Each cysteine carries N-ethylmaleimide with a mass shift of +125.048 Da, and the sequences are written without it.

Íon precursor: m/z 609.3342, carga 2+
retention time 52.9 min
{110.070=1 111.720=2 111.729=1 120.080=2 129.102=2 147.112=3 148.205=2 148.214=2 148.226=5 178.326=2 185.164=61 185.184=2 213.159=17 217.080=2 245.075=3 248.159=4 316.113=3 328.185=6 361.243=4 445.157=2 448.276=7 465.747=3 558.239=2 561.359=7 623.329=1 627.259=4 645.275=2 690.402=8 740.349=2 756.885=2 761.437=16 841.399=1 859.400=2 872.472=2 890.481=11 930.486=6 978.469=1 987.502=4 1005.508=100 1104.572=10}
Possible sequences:
1. LVDEAELSLTK [confident, 99%]
Modifications: none
Molecular formula: C53H92N12O20
Calculated monoisotopic mass: 1216.6551 Da
Mass error: -1.0 ppm
Intensity explained: 86%
Identified fragments:
- 129.102: y1-H2O
- 147.112: y1
- 185.164: a2
- 213.159: b2
- 217.080: int DE-CO
- 245.075: int DE
- 248.159: y2
- 316.113: int DEA
- 328.185: b3
- 361.243: y3
- 445.157: int DEAE
- 448.276: y4
- 561.359: y5
- 690.402: y6
- 761.437: y7
- 872.472: y8-H2O
- 890.481: y8
- 987.502: y9-H2O
- 1005.508: y9
- 1104.572: y10

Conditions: Species listed for the study: Yarrowia lipolytica and Rhodotorula toruloides. The sample: strain: IFO0880; material: cells; method: label-free data-dependent acquisition, Orbitrap Fusion Lumos. Digestion protease: trypsin. Peptide fragmentation: HCD.